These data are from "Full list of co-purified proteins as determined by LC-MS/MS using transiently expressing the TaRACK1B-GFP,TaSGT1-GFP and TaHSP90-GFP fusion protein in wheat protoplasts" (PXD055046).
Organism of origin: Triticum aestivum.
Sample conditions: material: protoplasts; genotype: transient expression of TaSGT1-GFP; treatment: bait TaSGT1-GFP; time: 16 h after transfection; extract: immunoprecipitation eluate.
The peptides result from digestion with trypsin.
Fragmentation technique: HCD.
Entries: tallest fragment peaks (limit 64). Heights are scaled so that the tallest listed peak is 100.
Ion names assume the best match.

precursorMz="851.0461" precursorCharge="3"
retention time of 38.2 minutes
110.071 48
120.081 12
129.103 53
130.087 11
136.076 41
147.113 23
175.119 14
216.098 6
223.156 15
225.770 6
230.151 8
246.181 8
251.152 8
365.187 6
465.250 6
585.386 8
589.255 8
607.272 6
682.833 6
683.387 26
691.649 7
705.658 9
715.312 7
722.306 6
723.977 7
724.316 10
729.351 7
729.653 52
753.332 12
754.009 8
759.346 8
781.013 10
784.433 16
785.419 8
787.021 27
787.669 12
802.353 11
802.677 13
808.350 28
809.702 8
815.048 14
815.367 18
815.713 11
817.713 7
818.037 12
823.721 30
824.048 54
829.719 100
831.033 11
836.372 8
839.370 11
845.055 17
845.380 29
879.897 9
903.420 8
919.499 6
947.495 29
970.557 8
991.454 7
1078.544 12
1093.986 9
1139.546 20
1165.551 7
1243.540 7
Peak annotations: 829.719 [p-CH4SO(3+)], 129.103 [y1-H2O], 136.076 [immonium Y], 947.495 [b8], 845.380 [p-NH3(3+)], 683.387 [b6], 147.113 [y1], 845.055 [p-H2O(3+)], 784.433 [b7], 120.081 [b2-NH3(2+)], 1078.544 [b9], 130.087 [y1-NH3], 1093.986 [b20(2+)], 879.897 [b16(2+)], 230.151 [y2-CH4SO], 729.351 [y7-CH4SO], 1165.551 [b10], 722.306 [y6], 365.187 [y3], 682.833 [b12(2+)], 919.499 [a8], 465.250 [b8-H2O(2+)]
Proposed peptide: RVQLADTYMSQAALGDANQDAM[Oxidation]K plus a potassium ion in place of a proton (+37.956 Da), site not determined (confidence 40%)
Neutral mass: 2550.116 Da